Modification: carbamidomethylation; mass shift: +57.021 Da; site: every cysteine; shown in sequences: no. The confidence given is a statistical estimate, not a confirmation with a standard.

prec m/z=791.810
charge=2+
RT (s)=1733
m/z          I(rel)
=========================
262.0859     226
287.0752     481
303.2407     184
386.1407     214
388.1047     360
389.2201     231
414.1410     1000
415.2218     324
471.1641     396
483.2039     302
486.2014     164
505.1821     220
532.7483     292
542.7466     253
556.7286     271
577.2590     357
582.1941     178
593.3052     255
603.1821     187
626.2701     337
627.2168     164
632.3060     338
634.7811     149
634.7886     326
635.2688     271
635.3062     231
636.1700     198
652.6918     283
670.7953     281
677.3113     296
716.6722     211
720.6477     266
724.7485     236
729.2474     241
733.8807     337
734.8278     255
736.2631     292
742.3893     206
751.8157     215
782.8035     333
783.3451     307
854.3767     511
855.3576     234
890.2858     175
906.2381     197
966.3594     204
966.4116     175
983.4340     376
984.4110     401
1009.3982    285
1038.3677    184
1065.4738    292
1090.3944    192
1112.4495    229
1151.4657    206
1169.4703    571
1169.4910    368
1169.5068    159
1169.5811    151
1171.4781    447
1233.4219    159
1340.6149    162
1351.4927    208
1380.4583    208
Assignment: Y[Phospho]AVGEECDFEVGK
Estimated probability: 90%
Lower-ranked matches: none
Modified residues: phosphorylation on Y1
Calculated mass: 1581.6058 Da
Matched intensity: 34%
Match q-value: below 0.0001
Protein's organism: Homo sapiens
Assignments: a2 at 287.0752, a3 at 386.1407, b3 at 414.1410, y4-NH3 at 415.2218, b4 at 471.1641, y8-H2O(2+) at 483.2039, y9(2+) at 556.7286, b5-H2O at 582.1941, y11-NH3(2+) at 626.2701, y11(2+) at 634.7811, y6-NH3 at 677.3113, b6 at 729.2474, prec-H2O(2+) at 782.8035, y7 at 854.3767, y9 at 1112.4495, y10-H2O at 1151.4657, y10 at 1169.4703

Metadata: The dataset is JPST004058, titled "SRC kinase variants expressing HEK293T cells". Organism(s): Homo sapiens. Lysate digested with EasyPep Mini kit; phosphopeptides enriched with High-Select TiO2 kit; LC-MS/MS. Sample conditions: strain: HEK293T; material: cell lysate; extract: TiO2 phosphopeptide enrichment. Proteolysis: trypsin.